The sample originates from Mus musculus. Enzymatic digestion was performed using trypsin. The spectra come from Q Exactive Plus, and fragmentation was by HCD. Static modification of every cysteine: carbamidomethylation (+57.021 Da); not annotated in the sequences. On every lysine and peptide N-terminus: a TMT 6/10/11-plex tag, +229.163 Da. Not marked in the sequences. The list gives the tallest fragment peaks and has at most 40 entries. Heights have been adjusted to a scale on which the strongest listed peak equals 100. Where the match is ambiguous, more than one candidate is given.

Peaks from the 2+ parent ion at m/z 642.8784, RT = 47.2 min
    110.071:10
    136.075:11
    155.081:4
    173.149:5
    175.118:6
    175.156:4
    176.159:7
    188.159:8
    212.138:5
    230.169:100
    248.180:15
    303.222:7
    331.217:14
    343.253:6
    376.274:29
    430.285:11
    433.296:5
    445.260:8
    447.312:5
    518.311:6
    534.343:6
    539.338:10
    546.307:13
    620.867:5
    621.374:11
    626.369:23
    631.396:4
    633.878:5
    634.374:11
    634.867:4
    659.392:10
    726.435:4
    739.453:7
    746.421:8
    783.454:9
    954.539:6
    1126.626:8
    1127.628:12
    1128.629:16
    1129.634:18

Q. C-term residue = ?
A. Lysine [K].

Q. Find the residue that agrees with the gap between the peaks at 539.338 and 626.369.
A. Peak-to-peak difference 87.031; matches serine (S), residue mass 87.032.

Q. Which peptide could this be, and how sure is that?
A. TNTISYK 0.99

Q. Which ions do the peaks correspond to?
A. 230.169 (whole tag) | 376.274 (y1) | 626.369 (y3) | 331.217 (b1) | 546.307 (b3) | 136.075 (immonium Y) | 659.392 (b4) | 539.338 (y2) | 445.260 (b2) | 746.421 (b5) | 739.453 (y4) | 303.222 (a1) | 518.311 (a3) | 954.539 (y6) | 633.878 (precursor-H2O 2+) | 631.396 (a4)

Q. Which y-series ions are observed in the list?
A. y1, y2, y3, y4 and y6.

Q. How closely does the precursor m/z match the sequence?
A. From the calculated m/z, 642.8818, an error of -5.3 ppm follows.

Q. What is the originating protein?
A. DENN domain containing 4A (Dennd4a, E9Q8V6), residues 203 to 209.